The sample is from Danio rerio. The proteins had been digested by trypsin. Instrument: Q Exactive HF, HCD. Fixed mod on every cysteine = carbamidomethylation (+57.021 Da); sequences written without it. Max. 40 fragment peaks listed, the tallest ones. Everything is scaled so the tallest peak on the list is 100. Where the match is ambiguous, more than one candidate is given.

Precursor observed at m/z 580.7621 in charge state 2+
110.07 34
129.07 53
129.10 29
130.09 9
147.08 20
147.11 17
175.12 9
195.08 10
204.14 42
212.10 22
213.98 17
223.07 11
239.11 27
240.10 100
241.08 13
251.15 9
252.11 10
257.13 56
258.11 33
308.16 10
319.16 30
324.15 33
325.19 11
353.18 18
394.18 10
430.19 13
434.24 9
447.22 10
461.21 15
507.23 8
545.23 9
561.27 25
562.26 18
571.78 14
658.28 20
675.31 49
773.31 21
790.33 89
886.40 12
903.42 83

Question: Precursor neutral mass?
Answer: The neutral mass is 1159.510 Da, from (m/z − 1.00728) × 2.

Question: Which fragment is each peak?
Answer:
147.11: y1
204.14: y2
319.16: y3
447.22: y4
561.27: y5
675.31: y6
790.33: y7
903.42: y8
258.11: b2
129.10: y1-H2O
130.09: y1-NH3
430.19: y4-NH3
658.28: y6-NH3
773.31: y7-NH3
886.40: y8-NH3
507.23: y9-H2O 2+
240.10: b2-H2O
241.08: b2-NH3
353.18: b3-H2O

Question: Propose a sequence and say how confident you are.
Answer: EQLDNNQDGK 99%

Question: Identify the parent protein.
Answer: S100 calcium-binding protein U (s100u, A5WW31), residues 53 to 62.